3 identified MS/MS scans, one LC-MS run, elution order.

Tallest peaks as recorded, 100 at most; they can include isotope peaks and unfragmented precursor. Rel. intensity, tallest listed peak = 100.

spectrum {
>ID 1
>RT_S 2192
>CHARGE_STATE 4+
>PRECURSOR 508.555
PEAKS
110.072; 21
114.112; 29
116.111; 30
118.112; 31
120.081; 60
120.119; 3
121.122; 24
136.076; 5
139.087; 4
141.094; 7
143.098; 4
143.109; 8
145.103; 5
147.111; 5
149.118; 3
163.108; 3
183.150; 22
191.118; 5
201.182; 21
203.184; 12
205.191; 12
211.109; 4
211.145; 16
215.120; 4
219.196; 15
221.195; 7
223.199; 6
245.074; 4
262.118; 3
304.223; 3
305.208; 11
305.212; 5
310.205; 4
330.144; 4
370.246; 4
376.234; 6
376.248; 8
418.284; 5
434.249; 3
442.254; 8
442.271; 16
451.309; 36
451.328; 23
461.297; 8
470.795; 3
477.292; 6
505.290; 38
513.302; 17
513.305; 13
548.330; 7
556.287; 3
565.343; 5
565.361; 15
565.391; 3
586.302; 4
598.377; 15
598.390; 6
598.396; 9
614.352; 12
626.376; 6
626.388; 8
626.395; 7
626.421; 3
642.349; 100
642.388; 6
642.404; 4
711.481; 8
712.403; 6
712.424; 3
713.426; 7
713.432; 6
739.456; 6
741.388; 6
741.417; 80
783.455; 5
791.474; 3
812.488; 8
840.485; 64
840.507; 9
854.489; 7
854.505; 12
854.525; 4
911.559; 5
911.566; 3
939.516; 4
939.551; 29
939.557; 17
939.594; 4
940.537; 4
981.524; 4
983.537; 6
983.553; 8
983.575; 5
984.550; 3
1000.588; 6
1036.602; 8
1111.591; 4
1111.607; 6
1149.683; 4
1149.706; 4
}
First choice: [+304.2054]-AEHVVVPIVAFNK[+304.2054]
Reliability: 0.99
Peak assignments:
- 451.31: y1
- 565.36: y2
- 712.42: y3
- 783.46: y4
- 376.25: b1
- 505.29: b2
- 642.35: b3
- 741.42: b4
- 840.49: b5
- 939.56: b6
- 1036.60: b7
- 1149.68: b8
- 548.33: y2-NH3
- 477.29: a2
- 614.35: a3
- 713.43: a4
- 812.49: a5
- 911.56: a6
- 110.07: H immonium
- 305.21: cleaved tag
- 114.11: reporter ion
- 116.11: reporter ion
- 118.11: reporter ion
- 120.12: reporter ion
- 121.12: reporter ion

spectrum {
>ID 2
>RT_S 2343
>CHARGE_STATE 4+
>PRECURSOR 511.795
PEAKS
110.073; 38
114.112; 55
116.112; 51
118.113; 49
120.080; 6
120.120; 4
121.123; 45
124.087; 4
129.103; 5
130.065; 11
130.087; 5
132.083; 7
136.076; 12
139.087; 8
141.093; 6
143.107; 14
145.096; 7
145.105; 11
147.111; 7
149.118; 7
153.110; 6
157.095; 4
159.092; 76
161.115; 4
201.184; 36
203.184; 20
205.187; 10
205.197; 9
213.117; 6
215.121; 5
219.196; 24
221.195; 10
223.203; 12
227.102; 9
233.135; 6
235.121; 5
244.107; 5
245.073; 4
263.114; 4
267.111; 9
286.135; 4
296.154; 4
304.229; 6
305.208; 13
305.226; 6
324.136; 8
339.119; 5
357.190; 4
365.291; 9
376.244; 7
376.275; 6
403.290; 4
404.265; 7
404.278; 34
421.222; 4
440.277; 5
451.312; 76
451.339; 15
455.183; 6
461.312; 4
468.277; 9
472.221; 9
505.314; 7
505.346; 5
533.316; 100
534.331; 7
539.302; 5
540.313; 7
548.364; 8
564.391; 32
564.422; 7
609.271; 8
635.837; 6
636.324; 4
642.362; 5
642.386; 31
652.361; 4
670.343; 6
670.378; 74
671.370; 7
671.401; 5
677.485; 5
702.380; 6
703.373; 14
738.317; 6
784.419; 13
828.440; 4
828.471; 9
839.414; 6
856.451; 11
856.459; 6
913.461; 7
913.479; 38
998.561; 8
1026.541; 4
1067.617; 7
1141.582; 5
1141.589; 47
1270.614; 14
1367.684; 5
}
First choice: [+304.2054]-VEHWGLDEPLLK[+304.2054]
Reliability: 0.99
Peak assignments:
- 451.31: y1
- 564.39: y2
- 677.49: y3
- 404.28: b1
- 533.32: b2
- 670.38: b3
- 856.46: b4
- 913.48: b5
- 1026.54: b6
- 1141.59: b7
- 1270.61: b8
- 1367.68: b9
- 652.36: b3-H2O
- 642.39: a3
- 998.56: a6
- 227.10: int. EP
- 244.11: int. WG
- 245.07: int. DE
- 286.14: int. GLD
- 357.19: int. WGL
- 110.07: H immonium
- 159.09: W immonium
- 305.21: cleaved tag
- 114.11: reporter ion
- 116.11: reporter ion
- 118.11: reporter ion
- 120.12: reporter ion
- 121.12: reporter ion

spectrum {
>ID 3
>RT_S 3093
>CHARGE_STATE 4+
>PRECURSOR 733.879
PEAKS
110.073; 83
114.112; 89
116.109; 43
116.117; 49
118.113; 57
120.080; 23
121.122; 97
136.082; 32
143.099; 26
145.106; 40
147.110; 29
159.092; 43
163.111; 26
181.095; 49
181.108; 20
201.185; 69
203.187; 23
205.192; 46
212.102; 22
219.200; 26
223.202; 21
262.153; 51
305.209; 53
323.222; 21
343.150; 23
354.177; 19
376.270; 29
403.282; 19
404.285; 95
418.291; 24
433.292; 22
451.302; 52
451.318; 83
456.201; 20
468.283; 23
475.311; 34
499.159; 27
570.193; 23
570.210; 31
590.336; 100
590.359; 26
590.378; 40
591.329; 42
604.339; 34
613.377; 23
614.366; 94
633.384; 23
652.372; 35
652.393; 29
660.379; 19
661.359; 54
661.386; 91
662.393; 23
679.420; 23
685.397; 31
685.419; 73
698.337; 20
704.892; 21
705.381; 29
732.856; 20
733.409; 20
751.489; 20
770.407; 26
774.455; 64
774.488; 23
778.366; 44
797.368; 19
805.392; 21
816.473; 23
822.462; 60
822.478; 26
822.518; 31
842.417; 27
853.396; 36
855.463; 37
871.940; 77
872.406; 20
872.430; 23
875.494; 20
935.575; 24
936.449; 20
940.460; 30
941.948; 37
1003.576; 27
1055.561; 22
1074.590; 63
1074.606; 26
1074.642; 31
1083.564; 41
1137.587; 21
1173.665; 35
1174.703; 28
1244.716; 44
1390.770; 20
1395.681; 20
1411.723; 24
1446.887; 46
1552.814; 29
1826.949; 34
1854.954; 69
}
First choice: [+304.2054]-IFNHC[+57.0215]FTGNC[+57.0215]VIDWLVSNK[+304.2054]
Reliability: 0.90
Peak assignments:
- 451.32: y1
- 652.39: y3
- 418.29: b1
- 679.42: b3
- 816.47: b4
- 1395.68: b9
- 698.34: b9++
- 778.37: b10++
- 941.95: b13++
- 661.39: b3-H2O
- 110.07: H immonium
- 159.09: W immonium
- 114.11: reporter ion
- 116.11: reporter ion
- 116.12: reporter ion
- 118.11: reporter ion
- 121.12: reporter ion
- 662.39: b3-H2O iso1

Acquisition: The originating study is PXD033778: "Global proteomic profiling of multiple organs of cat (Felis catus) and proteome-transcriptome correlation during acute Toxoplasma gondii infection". organism=Felis catus. The peptides result from digestion with trypsin. Instrument = TripleTOF 5600.